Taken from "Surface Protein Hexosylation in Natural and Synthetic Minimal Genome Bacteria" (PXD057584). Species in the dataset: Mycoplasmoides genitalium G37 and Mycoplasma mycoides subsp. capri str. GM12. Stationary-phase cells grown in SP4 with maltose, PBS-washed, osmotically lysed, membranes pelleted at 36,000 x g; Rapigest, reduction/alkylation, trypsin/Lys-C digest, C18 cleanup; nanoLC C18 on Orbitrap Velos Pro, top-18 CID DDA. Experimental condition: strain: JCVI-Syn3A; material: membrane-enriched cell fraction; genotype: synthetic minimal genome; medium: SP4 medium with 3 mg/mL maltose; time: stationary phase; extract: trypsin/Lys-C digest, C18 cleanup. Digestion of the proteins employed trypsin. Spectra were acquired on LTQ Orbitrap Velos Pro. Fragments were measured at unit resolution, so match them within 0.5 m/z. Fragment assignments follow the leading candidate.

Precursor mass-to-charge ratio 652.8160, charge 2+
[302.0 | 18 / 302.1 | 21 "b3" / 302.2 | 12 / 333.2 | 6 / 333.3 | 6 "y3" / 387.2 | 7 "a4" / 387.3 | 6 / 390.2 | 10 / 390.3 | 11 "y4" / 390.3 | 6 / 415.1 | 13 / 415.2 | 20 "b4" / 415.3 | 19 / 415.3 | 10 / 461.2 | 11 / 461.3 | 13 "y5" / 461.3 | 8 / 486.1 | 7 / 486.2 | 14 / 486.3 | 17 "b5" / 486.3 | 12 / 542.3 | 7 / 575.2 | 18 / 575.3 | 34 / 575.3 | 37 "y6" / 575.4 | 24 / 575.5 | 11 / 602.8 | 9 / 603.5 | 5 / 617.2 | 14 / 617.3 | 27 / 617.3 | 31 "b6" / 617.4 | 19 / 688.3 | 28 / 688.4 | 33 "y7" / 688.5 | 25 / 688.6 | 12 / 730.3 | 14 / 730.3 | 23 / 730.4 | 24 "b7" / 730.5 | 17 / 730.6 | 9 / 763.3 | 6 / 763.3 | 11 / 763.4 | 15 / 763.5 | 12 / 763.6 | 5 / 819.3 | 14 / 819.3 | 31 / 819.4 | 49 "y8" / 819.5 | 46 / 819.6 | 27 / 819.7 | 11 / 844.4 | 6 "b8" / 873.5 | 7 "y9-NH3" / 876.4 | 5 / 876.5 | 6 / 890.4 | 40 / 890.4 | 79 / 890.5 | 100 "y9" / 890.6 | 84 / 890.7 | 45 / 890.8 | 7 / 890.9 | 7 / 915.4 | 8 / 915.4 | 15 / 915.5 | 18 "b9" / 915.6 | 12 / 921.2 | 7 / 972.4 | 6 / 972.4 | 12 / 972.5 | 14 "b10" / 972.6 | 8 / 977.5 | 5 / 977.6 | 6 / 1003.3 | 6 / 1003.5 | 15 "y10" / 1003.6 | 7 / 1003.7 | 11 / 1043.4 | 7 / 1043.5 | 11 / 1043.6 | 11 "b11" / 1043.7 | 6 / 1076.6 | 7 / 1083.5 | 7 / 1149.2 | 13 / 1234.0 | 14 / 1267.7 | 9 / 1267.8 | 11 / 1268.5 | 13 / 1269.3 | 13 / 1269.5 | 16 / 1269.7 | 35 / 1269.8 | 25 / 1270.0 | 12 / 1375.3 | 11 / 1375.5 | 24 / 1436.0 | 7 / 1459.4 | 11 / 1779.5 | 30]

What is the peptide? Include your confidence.
DDAIAMINAGASR - 99%

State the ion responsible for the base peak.
At m/z 890.5: y9, corresponding to the last 9 residues (AMINAGASR), charge 1+.

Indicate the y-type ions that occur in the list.
y3, y4, y5, y6, y7, y8, y9 and y10.